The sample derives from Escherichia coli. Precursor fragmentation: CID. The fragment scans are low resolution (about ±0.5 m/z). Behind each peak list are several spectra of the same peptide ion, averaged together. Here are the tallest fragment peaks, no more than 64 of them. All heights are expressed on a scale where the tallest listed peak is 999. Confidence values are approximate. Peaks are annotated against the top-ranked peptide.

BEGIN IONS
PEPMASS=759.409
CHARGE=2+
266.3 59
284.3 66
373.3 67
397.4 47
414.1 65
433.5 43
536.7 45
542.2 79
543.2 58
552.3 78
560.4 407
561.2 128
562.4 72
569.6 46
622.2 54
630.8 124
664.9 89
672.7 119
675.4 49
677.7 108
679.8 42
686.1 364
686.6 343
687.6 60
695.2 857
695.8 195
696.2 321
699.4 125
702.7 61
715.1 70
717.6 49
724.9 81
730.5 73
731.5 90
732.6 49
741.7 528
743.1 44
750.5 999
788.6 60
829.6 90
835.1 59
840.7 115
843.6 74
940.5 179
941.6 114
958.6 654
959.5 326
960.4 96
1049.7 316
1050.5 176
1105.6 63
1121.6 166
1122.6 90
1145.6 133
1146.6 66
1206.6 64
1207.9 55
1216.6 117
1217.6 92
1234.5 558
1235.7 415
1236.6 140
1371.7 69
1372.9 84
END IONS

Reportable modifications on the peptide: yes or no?
No, there is none to report.

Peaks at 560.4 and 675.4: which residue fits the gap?
A difference of 115.0 is observed; it matches aspartate (D), residue mass 115.0.

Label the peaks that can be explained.
266.3 = y2-18, 284.3 = y2, 373.3 = b3, 397.4 = y3, 542.2 = y4-18, 560.4 = y4, 675.4 = y5, 686.6 = b11^2+, 695.2 = y11^2+, 730.5 = b6, 750.5 = prec-18^2+, 788.6 = y6, 843.6 = b7, 940.5 = b8-18, 958.6 = b8, 959.5 = b8 iso1, 1121.6 = b9, 1122.6 = b9 iso1, 1145.6 = y9, 1146.6 = y9 iso1, 1206.6 = a10, 1216.6 = b10-18, 1217.6 = b10-18 iso1, 1234.5 = b10, 1235.7 = b10 iso1

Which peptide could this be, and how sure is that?
#1 ESRPFILDYLHK, 0.99

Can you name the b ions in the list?
b3, b6, b7, b8, b9, b10 and b11.